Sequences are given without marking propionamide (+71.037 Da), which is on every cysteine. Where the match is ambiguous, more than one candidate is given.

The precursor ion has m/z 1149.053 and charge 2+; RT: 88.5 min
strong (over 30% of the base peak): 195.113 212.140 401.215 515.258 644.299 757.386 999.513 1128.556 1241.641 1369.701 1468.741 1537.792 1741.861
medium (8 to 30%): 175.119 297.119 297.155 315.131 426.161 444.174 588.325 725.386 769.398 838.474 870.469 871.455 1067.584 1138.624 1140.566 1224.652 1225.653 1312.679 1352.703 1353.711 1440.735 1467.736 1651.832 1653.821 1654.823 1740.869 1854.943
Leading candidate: ENAEISWDQSAEVLHNWIR 0.99
Chemical formula: C101H149N29O33
Intensity explained: 24%
Organism: Homo sapiens
Precursor neutral mass: 2296.091 Da
Order not fixed by the main ion series: E1-A3, S10-V13, N16-I18
Labelled peaks:
- y1, 175.119
- b3-H2O, 297.119
- b3, 315.131
- b4-H2O, 426.161
- b4, 444.174
- y4, 588.325
- y5, 725.386
- y6, 838.474
- y10, 1224.652
- y10 13C, 1225.653
- y11, 1352.703
- y11 13C, 1353.711
- y12, 1467.736
- y13, 1653.821
- y14, 1740.869

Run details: Material from Homo sapiens was analysed. Sample details: material: anti-Flag immunoprecipitate from whole-cell lysate; extract: Flag affinity pull-down, SDS-PAGE gel bands. Enzymatic digestion was performed using trypsin. Acquired on Q Exactive HF with HCD.